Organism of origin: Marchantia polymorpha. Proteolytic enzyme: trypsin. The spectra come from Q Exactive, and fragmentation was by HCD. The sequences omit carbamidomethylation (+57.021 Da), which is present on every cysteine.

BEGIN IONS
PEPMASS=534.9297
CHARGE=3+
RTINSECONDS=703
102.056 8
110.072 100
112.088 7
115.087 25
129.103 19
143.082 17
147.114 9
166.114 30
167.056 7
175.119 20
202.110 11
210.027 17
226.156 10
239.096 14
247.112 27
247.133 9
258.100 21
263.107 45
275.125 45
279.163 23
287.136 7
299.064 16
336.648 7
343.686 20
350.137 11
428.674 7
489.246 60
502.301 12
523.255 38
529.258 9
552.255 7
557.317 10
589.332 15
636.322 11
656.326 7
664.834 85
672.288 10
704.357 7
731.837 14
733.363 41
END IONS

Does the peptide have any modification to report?
No.

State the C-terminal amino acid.
R, that is, arginine.

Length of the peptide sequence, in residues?
A total of 14 residues.

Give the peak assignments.
y1 (175.119) | y2^2 (166.114) | y4 (557.317) | y4^2 (279.163) | y5^2 (343.686) | y11^2 (636.322) | y12^2 (664.834) | y13^2 (733.363) | y13^3 (489.246) | b2 (275.125) | y12-NH3^2 (656.326) | b7-NH3 (672.288) | b7-NH3^2 (336.648) | a2 (247.133) | parent-NH3^3 (529.258) | immonium E (102.056) | immonium H (110.072) | immonium R-NH3 (112.088)

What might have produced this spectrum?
{"HHGSNGVVEEPERR": "near certain"}